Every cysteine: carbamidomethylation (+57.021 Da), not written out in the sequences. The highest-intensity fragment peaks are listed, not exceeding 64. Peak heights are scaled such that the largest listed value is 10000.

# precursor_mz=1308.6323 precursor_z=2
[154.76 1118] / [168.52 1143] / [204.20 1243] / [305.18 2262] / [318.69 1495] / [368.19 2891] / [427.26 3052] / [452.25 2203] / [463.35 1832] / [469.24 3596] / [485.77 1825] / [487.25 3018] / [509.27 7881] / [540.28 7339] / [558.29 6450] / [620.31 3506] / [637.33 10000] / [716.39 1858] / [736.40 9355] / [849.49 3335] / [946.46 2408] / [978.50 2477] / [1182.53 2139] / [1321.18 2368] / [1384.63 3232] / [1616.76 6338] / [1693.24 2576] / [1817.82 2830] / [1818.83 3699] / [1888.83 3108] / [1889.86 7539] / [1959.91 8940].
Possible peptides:
1) ATSAGVAVAASNGTW[Dioxidation]DFELVQGFTGK (35%)
Neutral mass: 2615.250 Da
Fragment assignments: y3 (305.18), y4 (452.25), b6-H2O (469.24), b6 (487.25), y5 (509.27), b7-H2O (540.28), b7 (558.29), y6-NH3 (620.31), y6 (637.33), y7 (736.40), y8 (849.49), y14 (1616.76), y16 (1817.82), y16 M+1 (1818.83), y18 (1959.91)

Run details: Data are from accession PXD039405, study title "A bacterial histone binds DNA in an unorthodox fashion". The sample: organism: Bdellovibrio bacteriovorus; material: cells; extract: whole cell extract; method: Q Exactive, HCD, 120 min gradient. The digestion used trypsin. Dissociation method: HCD.